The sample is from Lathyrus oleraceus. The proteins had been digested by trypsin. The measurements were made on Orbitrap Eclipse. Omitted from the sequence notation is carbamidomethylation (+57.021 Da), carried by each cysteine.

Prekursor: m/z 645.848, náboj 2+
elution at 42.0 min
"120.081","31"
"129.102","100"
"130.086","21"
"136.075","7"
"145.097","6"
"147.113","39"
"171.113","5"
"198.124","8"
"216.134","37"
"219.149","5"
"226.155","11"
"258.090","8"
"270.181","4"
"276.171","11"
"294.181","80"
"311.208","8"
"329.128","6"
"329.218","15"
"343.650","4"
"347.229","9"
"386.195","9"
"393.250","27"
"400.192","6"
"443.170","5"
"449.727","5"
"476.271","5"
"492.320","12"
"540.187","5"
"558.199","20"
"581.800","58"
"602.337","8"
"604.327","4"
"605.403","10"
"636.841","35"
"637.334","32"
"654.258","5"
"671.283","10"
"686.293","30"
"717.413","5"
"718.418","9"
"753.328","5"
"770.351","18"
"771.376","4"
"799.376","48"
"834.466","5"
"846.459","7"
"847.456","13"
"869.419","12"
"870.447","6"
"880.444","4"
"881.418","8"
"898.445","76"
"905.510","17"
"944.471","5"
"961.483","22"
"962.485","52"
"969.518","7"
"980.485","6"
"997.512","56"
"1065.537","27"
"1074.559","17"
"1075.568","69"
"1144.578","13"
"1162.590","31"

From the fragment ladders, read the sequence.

The 2+ precursor ion, m/z 645.848, has neutral mass 1289.681 Da.

Series: y; read from: C-terminus; start: water plus a proton (19.018):
y1 147.113: +128.095 = K
y2 294.181: +147.068 = F
y3 393.250: +99.069 = V
y4 492.320: +99.070 = V
y5 605.403: +113.083 = L/I
y7 834.466: +229.063 = possibly D + N (order not shown)
y8 905.510: +71.044 = A
y9 1065.537: +160.027 = C(+57.02)
y10 1162.590: +97.053 = P
From the end of the y ladder to the whole peptide (MH+): 128.10 = K

In the b series, reading runs from the N-terminus and begins at a proton (1.007):
b2 226.155: +225.148 = possibly K + P (order not shown)
b(n) 686.293: +460.138 = an open gap
b(n) 799.376: +113.083 = L/I
b(n) 898.445: +99.069 = V
b(n) 997.512: +99.067 = V
b(n) 1144.578: +147.066 = F
From the last b ion to the whole peptide (MH+ - H2O): 128.10 = K

Combined: KPCA{229.063}LVVFK. These steps give only the mass of each gap. Any L could be I.

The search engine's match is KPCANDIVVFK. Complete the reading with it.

- ND: calculated 229.070, observed 229.063
The peptide's calculated mass is 1289.680 Da.

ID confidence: 0.99
Peak labels: 147.11 y1 +K, 294.18 y2 +F, 393.25 y3 +V, 492.32 y4 +V, 605.40 y5 +I, 834.47 y7 +ND, 905.51 y8 +A, 1065.54 y9 +C, 1162.59 y10 +P, 581.80 y10²⁺, 226.16 b2 +KP, 686.29 b6, 343.65 b6²⁺, 799.38 b7 +I, 400.19 b7²⁺, 898.45 b8 +V, 449.73 b8²⁺, 997.51 b9 +V, 1144.58 b10 +F, 129.10 y1-H2O, 130.09 y1-NH3, 276.17 y2-H2O, 881.42 b8-NH3, 980.49 b9-NH3, 771.38 a7, 870.45 a8, 969.52 a9, 636.84 prec-H2O²⁺, 637.33 prec-NH3²⁺, 258.09 int PC, 329.13 int PCA, 443.17 int PCAN, 558.20 int PCAND, 671.28 int PCANDI, 120.08 F immonium